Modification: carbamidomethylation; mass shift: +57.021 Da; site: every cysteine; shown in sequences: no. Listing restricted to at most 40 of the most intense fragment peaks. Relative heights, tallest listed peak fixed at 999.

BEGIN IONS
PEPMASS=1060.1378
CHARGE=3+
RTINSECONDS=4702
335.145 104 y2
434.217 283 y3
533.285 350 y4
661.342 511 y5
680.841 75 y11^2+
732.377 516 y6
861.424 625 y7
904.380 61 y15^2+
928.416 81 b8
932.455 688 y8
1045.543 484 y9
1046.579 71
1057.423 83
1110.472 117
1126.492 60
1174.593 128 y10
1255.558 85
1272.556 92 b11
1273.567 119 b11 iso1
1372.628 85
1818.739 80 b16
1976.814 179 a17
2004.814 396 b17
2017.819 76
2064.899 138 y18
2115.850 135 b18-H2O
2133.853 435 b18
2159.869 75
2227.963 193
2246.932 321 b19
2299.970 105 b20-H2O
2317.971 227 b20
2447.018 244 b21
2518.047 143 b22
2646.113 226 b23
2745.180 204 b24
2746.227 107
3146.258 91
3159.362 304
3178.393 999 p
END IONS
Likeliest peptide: VEVYHDGQWGTVCDDGWELAEAQVVCR
Probability correct: 99%
Modified residues: only the fixed ones | Calculated monoisotopic mass: 3177.3920 Da | Mass error: -0.1 ppm | Explained intensity: 85% | Cleavages seen: 14 of 26 | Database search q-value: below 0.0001 | Neutral mass: 3177.392 Da

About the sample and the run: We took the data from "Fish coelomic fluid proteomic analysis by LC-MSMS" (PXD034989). The peptides come from proteins digested with trypsin. Acquisition was done on timsTOF Pro.